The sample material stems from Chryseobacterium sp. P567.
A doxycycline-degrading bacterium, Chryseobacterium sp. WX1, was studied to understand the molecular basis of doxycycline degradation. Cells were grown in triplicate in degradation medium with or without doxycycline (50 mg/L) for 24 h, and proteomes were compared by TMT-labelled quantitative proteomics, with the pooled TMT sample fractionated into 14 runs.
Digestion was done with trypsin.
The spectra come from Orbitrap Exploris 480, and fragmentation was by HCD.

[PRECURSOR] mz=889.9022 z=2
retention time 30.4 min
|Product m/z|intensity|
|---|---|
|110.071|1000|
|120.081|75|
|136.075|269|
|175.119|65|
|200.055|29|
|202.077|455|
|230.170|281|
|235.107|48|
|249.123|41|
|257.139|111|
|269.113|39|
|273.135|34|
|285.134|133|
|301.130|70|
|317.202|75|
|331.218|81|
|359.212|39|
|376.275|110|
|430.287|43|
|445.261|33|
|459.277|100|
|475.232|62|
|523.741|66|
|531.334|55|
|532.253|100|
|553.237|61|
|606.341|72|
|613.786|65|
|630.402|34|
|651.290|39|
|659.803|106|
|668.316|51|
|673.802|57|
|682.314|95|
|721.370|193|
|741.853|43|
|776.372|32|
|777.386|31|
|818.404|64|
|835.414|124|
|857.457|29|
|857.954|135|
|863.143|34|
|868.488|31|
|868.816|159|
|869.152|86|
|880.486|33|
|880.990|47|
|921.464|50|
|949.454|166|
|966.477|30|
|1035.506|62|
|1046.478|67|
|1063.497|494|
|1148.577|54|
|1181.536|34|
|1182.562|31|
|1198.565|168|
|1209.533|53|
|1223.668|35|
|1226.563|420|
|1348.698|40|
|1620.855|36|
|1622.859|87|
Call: (tmt)-TQFDNNNYHFSY
Certainty: 99%
Other contenders: nothing close
Modifications: a TMT 6/10/11-plex tag on the N-terminus
Formula: C78[13C]4H108N19[15N]O25
Calculated mass: 1777.7899 Da
Precursor mass error: -0.0 ppm
Intensity explained: 63%
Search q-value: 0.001
Protein: Phospholipase C, phosphocholine-specific (EU348_01440, A0A411DHY5)
Order taken from the database: S11-Y12
Peaks accounted for: 110.07 (imm. H), 120.08 (imm. F), 136.08 (imm. Y), 230.17 (tag ion), 235.11 (int. FS), 257.14 (int. HF-CO), 269.11 (y2), 273.14 (int. YH-CO), 285.13 (int. HF), 301.13 (int. YH), 331.22 (b1), 459.28 (b2), 553.24 (y4), 606.34 (b3), 673.80 (b9-NH3²⁺), 682.31 (b9²⁺), 721.37 (b4), 835.41 (b5), 921.46 (a6), 949.45 (b6), 1035.51 (a7), 1046.48 (b7-NH3), 1063.50 (b7), 1198.57 (a8), 1209.53 (b8-NH3), 1226.56 (b8)